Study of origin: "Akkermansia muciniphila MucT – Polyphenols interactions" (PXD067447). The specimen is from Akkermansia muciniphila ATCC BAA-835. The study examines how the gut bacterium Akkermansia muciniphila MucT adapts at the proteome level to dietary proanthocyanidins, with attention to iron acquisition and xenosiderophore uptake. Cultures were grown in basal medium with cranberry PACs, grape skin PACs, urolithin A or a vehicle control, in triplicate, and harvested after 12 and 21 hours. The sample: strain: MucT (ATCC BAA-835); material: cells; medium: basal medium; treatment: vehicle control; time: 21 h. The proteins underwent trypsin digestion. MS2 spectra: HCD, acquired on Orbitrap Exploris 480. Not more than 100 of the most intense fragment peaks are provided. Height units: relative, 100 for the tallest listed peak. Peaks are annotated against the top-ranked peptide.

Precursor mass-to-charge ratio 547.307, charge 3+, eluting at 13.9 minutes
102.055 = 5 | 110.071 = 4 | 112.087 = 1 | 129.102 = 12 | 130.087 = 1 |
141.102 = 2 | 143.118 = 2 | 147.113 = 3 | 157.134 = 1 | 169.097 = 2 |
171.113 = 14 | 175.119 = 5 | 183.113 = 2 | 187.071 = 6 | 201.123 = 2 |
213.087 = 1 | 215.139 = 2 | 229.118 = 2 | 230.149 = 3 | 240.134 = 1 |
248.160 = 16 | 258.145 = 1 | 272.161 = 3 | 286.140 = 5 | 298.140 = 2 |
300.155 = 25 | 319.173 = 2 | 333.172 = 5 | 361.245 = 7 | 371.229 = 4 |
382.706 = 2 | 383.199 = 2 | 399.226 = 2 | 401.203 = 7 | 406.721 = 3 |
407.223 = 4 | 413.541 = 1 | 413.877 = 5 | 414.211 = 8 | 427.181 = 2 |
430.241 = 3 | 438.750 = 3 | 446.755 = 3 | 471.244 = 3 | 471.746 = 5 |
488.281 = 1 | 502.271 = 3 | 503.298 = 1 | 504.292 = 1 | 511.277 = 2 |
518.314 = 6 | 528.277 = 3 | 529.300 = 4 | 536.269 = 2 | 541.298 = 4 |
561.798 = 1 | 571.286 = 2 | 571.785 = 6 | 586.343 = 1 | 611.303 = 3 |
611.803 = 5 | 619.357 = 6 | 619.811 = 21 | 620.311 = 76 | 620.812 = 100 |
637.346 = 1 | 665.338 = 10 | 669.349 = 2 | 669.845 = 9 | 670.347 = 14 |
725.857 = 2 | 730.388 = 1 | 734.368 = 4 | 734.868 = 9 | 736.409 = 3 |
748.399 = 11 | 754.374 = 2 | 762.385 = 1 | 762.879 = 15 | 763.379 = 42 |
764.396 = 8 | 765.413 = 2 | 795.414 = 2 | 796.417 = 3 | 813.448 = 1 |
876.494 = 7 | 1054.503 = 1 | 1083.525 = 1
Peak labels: 175.12 y1 +R, 518.31 y4 +PFV, 619.36 y5 +T, 748.40 y6 +E, 876.49 y7 +K, 438.75 y7++, 488.28 y8++ +V, 528.28 b4, 665.34 b5 +H, 333.17 b5++, 382.71 b6++ +V, 446.76 b7++ +K, 511.28 b8++ +E, 561.80 b9++ +T, 730.39 y6-H2O, 430.24 y7-NH3++, 502.27 b8-H2O++, 102.06 a1, 637.35 a5, 541.30 p-H2O+++, 110.07 immonium H, 112.09 immonium R-NH3
Candidates, best first:
1. ERLEHVKETPFVR: 90%
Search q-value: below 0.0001 | Observed mass: 1638.899 Da | Residues the ladder does not order: E1-E4, P10-V12